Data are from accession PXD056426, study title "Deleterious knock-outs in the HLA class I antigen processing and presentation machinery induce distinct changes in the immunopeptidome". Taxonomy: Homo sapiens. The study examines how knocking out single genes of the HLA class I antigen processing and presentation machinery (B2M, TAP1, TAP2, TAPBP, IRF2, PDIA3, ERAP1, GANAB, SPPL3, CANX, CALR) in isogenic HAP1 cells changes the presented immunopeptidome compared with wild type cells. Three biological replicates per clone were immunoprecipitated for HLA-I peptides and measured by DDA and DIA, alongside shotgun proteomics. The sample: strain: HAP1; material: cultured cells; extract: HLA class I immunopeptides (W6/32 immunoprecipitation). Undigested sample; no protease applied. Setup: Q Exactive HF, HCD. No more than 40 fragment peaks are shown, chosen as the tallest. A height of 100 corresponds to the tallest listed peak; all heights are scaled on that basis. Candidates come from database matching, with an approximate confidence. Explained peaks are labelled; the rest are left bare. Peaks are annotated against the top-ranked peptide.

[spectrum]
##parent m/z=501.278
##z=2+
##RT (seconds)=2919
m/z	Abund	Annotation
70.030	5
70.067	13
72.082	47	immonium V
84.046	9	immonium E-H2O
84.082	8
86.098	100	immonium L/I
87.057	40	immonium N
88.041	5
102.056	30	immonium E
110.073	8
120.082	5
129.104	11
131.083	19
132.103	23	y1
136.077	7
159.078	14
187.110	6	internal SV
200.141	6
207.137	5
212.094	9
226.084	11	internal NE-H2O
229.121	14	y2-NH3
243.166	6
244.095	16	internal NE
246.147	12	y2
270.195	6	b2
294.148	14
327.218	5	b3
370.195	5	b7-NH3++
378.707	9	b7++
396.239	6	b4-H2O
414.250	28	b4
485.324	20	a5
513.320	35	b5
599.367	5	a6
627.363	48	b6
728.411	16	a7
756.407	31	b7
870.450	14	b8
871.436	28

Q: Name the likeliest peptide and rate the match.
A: RLGSVNENL
Confidence: 99%